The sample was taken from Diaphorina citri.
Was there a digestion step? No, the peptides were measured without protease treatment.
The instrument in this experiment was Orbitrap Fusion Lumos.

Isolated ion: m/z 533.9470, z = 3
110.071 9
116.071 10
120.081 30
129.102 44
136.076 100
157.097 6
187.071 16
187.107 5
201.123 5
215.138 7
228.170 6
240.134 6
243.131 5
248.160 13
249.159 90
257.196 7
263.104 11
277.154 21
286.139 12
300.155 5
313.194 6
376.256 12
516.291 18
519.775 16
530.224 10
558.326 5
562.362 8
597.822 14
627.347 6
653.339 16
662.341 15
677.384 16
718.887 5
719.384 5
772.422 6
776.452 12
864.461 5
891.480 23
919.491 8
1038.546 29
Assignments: {"y(2)": 248.160, "y(3)": 376.256, "y(5)": 562.362, "y(6)": 677.384, "y(7)": 776.452, "y(8)": 891.480, "y(9)": 1038.546, "y(9)++": 519.775, "y(11)++": 597.822, "y(12)++": 662.341, "y(13)++": 718.887, "b(2)": 277.154, "y(2)-NH3++": 116.071, "y(12)-H2O++": 653.339, "a(2)": 249.159, "GV-CO internal": 129.102, "GV internal": 157.097, "EG internal": 187.071, "SV internal": 187.107, "VK internal": 228.170, "KK internal": 257.196, "FD internal": 263.104, "EGV internal": 286.139, "LEG internal": 300.155, "immonium F": 120.081, "immonium Y": 136.076, "y(13)++ 13C": 719.384}
Hits:
#1 YLEGVFDVDSVKKT, 99%
Monoisotopic mass: 1598.8192 Da; Mass error: -0.0 ppm; Explained intensity: 85%; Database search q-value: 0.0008; From protein: Uncharacterized protein LOC103510457 isoform X1 (LOC103510457, A0A1S4ECX3); Protein's organism: Diaphorina citri; Stretches of unproven order: G4-V5, S10-V11, K13-T14